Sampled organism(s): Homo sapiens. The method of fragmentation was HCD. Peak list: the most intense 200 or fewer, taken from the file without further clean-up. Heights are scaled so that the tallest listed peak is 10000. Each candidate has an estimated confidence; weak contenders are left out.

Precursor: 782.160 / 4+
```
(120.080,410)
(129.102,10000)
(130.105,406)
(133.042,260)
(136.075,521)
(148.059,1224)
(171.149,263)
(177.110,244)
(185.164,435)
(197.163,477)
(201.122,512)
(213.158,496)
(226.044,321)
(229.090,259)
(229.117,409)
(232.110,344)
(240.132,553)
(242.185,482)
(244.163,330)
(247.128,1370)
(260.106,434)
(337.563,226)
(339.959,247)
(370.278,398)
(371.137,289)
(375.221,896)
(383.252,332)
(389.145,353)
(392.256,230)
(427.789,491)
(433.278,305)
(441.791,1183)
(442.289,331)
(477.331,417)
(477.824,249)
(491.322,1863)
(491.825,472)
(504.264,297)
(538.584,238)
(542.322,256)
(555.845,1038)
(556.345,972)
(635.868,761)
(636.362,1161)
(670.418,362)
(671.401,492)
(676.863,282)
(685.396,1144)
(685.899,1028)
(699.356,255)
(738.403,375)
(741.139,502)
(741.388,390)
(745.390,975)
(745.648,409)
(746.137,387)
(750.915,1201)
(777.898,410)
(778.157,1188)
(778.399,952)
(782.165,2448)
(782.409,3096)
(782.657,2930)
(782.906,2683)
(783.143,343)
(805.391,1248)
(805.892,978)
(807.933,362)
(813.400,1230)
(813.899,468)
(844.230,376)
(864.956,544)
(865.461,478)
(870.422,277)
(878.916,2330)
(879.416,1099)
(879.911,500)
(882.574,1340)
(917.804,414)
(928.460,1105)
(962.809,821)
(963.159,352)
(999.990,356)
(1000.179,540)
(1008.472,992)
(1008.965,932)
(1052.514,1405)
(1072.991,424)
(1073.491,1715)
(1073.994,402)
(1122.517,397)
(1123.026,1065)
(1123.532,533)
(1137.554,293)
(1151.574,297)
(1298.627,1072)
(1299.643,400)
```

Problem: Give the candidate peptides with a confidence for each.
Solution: {"KLKDGKLVVEC(cam)VMNNVTC(cam)TRIYEKVE": "very high"}

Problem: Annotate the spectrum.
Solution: 878.916 = y14^2, 491.322 = b9^2, 247.128 = y2, 882.574 = b8, 813.400 = y13^2, 148.059 = y1, 750.915 = b13^2, 441.791 = b8^2, 685.396 = b12^2, 928.460 = y15^2, 879.416 = y14^2 iso1, 1298.627 = y10, 555.845 = b10^2, 685.899 = b12^2 iso1, 1008.472 = y16^2, 556.345 = b10^2 iso1, 1008.965 = y16^2 iso1, 375.221 = y3, 635.868 = b11^2, 864.956 = b15^2, 136.075 = imm(Y), 201.122 = internal-VT, 879.911 = y14^2 iso2, 213.158 = internal-LV, 242.185 = b2, 865.461 = b15^2 iso1, 491.825 = b9^2 iso1, 813.899 = y13^2 iso1, 185.164 = internal-LV-28, 260.106 = internal-C(cam)V, 1072.991 = y17^2, 917.804 = b23^3, 777.898 = p-17^4, 229.117 = y2-18, 370.278 = b3, 1122.517 = y18^2, 670.418 = b6, 807.933 = b14^2, 389.145 = internal-VEC(cam), 232.110 = internal-C(cam)V-28, 383.252 = b7-18^2, 442.289 = b8^2 iso1, 433.278 = b8-17^2, 504.264 = y4, 371.137 = internal-VEC(cam)-18, 133.042 = imm(C(cam)), 229.090 = internal-NN, 542.322 = b5, 699.356 = y11^2, 392.256 = b7^2